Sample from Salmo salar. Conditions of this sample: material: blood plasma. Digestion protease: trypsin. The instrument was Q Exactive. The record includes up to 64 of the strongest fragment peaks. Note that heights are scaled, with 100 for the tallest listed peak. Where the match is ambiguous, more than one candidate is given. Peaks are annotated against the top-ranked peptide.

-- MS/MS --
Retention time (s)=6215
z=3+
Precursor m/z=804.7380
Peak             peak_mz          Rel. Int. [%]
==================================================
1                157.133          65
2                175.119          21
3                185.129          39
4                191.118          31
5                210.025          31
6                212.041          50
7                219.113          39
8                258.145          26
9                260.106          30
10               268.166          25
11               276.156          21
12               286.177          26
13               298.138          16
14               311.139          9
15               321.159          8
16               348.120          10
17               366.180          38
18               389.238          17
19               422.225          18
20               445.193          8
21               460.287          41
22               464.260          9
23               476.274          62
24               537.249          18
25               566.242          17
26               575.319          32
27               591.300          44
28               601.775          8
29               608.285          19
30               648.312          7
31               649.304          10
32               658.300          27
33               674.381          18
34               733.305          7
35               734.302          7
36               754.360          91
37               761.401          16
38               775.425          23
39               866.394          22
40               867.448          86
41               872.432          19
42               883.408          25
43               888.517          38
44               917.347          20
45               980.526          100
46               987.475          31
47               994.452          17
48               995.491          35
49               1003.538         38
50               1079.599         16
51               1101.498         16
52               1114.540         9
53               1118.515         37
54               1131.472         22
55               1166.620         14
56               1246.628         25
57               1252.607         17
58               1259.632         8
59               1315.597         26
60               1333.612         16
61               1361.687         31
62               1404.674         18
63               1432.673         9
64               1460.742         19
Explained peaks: a2 at 157.133 | b2 at 185.129 | y2-H2O at 258.145 | int. MQ at 260.106 | b3-H2O at 268.166 | y2 at 276.156 | b3 at 286.177 | y3 at 389.238 | int. TLDD at 445.193 | y4 at 476.274 | y5 at 591.300 | b12-H2O++ at 658.300 | y6 at 754.360 | y7 at 867.448 | b8-NH3 at 883.408 | y8 at 980.526 | b9 at 987.475 | y9 at 1079.599 | b10-NH3 at 1101.498 | y19++ at 1114.540 | b10 at 1118.515 | b12-H2O at 1315.597 | b12 at 1333.612 | a13 at 1404.674 | b13 at 1432.673
Matches:
* ALTLDDRDSMQSVILYDSLEK (almost certain)
Chemical formula: C103H170N26O38S
Calculated mass: 2411.1890 Da
Precursor mass error: +1.3 ppm
Cleavages seen: 12 of 20
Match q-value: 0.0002
Protein's organism: Salmo salar
Observed mass: 2411.192 Da
Cleavage: one end was not made by the enzyme
Residues the ladder does not order: A1-L2, L4-S9, Q11-S12, E20-K21